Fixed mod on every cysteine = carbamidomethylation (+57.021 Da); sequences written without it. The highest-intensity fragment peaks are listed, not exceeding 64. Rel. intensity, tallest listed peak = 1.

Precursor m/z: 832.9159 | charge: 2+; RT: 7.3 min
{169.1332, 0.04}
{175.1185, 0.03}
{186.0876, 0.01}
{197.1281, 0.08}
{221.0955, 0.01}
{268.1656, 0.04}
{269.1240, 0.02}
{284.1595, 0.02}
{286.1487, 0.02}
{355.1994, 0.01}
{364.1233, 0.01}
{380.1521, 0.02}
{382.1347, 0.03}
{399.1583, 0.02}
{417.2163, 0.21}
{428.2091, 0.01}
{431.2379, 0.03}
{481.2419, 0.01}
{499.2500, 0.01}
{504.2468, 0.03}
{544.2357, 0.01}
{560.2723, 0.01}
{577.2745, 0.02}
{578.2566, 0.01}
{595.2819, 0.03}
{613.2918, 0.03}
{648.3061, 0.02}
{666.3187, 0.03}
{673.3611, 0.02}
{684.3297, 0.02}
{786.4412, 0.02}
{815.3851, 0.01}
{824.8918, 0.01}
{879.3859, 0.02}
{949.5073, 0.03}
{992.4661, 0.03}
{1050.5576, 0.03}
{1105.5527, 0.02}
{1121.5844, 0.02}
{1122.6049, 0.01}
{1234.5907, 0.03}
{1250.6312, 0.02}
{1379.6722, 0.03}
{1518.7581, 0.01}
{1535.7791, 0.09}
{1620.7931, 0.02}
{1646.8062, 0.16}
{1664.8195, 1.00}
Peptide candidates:
* EREEATYLLEQQR, probability 99%
Mods: none; Theoretical neutral mass: 1663.8166 Da; Error: +0.4 ppm; Matched intensity: 62%; Precursor neutral mass: 1663.817 Da
Matched peaks:
y(1) 175.1185
b(2)-NH3 269.1240
b(2) 286.1487
y(3) 431.2379
int LEQQ 499.2500
b(4) 544.2357
y(4) 560.2723
y(5) 673.3611
y(6) 786.4412
b(7) 879.3859
y(7) 949.5073
b(8) 992.4661
y(8) 1050.5576
b(9) 1105.5527
y(9) 1121.5844
b(10) 1234.5907
y(10) 1250.6312
y(11) 1379.6722
y(12)-NH3 1518.7581
y(12) 1535.7791
precursor 1664.8195

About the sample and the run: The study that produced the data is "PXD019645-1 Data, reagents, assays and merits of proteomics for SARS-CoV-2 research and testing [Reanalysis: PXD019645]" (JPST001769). The protein sample was treated with trypsin for digestion. Instrument = Orbitrap Fusion Lumos.